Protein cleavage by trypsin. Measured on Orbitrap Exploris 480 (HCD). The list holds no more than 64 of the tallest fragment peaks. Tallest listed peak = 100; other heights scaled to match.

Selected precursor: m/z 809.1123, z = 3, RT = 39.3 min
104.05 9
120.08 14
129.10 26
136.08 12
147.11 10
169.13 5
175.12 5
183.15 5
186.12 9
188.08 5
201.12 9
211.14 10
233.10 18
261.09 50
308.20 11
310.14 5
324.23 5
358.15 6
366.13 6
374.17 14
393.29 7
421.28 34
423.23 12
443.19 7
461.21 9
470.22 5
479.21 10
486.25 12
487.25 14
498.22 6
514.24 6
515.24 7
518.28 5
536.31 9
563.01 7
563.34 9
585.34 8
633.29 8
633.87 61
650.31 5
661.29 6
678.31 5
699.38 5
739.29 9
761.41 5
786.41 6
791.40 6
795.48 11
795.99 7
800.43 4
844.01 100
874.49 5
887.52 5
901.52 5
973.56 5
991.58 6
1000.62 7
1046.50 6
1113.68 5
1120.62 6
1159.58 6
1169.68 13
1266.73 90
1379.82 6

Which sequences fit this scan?
MELSYDPPIIPPVVLKDEIEK
How sure: very likely

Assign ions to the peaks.
y1+ (147.11) | y4+ (518.28) | y6+ (761.41) | y7+ (874.49) | y8+ (973.56) | y10+ (1169.68) | y10++ (585.34) | y11+ (1266.73) | y11++ (633.87) | y12+ (1379.82) | y14++ (795.48) | y15++ (844.01) | y16++ (901.52) | b2+ (261.09) | b3+ (374.17) | b4+ (461.21) | b6+ (739.29) | b10+ (1159.58) | y1-H2O+ (129.10) | b4-H2O+ (443.19) | a2+ (233.10) | internal PI-CO (183.15) | internal LS (201.12) | internal PI (211.14) | internal PPI (308.20) | internal DPP (310.14) | internal PII (324.23) | internal SYD (366.13) | internal PPII (421.28) | internal DPPI (423.23) | internal LSYD (479.21) | imm M (104.05) | imm Y (136.08)

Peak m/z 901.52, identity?
m/z 901.52 is assigned as y16++, that is, the last 16 residues (DPPIIPPVVLKDEIEK), charge 2+.

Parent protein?
Methanogenesis marker protein 7 (MMP0421, Q6M050, Methanococcus maripaludis), residues 208 to 228.